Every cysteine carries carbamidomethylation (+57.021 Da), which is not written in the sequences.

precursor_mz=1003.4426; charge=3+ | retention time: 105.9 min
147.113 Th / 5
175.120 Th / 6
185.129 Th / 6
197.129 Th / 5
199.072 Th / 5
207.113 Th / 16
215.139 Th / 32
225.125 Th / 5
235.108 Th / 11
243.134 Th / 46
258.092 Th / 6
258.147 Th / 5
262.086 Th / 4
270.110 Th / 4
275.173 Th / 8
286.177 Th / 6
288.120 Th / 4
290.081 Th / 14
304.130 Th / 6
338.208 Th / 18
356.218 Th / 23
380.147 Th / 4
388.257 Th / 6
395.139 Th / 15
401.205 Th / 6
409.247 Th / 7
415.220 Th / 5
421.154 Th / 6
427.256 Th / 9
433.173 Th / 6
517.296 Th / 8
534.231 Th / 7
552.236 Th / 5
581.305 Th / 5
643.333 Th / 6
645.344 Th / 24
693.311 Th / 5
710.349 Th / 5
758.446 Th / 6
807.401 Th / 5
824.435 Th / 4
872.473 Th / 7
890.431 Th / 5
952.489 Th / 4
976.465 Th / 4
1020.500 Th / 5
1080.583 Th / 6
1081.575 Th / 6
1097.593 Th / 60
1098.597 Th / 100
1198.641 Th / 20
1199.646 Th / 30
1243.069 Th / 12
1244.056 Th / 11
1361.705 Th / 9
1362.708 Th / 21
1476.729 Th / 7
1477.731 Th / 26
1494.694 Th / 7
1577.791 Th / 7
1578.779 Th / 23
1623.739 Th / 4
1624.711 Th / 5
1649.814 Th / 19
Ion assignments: 175.120 y(1), 645.344 y(5), 1020.500 y(8), 1494.694 y(12), 1623.739 y(13), 976.465 y(16)++, 1243.069 y(20)++, 235.108 b(2), 395.139 b(3), 1624.711 b(13)-H2O, 207.113 a(2)
Ranking:
1. AYCEPCYINTLEQCSVCSKPIMER (prob. 90%)
Modifications: only the fixed ones
Elemental formula: C125H198N34O42S5
Theoretical neutral mass: 3007.3006 Da
Error: +1.8 ppm
Share of listed intensity explained: 14%
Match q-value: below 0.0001
Protein match: Lipoma-preferred partner homolog (Lpp, Q5XI07)
Position in protein: 483-506
Species: Rattus norvegicus
Measured neutral mass: 3007.306 Da

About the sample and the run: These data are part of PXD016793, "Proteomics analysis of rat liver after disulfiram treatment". Species: Rattus norvegicus. Sample conditions: strain: Sprague-Dawley; material: liver; treatment: disulfiram; dose: 100 mg/kg body weight; medium: standard diet; time: 12 weeks. The protease used was trypsin. Tandem mass spectra were obtained on Q Exactive by means of HCD fragmentation.